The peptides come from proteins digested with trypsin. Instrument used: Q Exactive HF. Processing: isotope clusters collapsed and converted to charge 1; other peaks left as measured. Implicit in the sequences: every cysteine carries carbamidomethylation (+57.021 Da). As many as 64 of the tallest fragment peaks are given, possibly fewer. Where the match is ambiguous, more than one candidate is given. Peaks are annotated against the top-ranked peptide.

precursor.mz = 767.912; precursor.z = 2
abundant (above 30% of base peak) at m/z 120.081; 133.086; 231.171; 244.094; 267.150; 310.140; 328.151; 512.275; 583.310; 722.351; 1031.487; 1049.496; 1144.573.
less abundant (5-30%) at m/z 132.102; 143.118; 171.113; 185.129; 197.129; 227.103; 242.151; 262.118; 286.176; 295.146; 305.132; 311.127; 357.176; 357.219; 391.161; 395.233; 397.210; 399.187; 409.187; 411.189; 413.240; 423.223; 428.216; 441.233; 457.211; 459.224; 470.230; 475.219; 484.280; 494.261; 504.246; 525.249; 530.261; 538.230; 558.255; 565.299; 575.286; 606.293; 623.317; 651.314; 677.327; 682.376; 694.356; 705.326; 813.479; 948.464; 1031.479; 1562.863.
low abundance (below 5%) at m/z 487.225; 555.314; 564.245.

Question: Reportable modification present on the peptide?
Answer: No, there is none to report.

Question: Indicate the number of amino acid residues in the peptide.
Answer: 14 residues in total.

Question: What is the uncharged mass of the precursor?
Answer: From (m/z − 1.00728) × 2 we get 1533.809 Da.

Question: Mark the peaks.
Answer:
| m/z | ion |
|---|---|
| 132.102 | y1 |
| 231.171 | y2 |
| 813.479 | y8 |
| 295.146 | b2 |
| 409.187 | b3 |
| 538.230 | b4 |
| 651.314 | b5 |
| 722.351 | b6 |
| 1049.496 | b9 |
| 705.326 | b6-NH3 |
| 1031.487 | b9-H2O |
| 1144.573 | b10-H2O |
| 267.150 | a2 |
| 623.317 | a5 |
| 694.356 | a6 |
| 143.118 | int AV-CO |
| 171.113 | int AV |
| 185.129 | int LA |
| 227.103 | int PE |
| 242.151 | int AAV |
| 244.094 | int NE |
| 262.118 | int FN |
| 286.176 | int TIA |
| 310.140 | int PET-H2O |
| 328.151 | int PET |
| 357.176 | int NEL |
| 391.161 | int FNE |
| 399.187 | int APET |
| 428.216 | int NELA |
| 441.233 | int PETI |
| 504.246 | int FNEL |
| 512.275 | int PETIA |
| 583.310 | int PETIAA |
| 120.081 | Imm-F |

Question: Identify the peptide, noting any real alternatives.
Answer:
#1 FFNELAPETIAAVL - confident

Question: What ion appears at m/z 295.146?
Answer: Ion b2 is the peak at m/z 295.146: the first 2 residues (FF), charge 1+.

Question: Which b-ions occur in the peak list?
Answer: b2, b3, b4, b5, b6 and b9.

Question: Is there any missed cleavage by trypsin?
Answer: Missed cleavages: none.

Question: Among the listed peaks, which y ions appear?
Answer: y1, y2 and y8.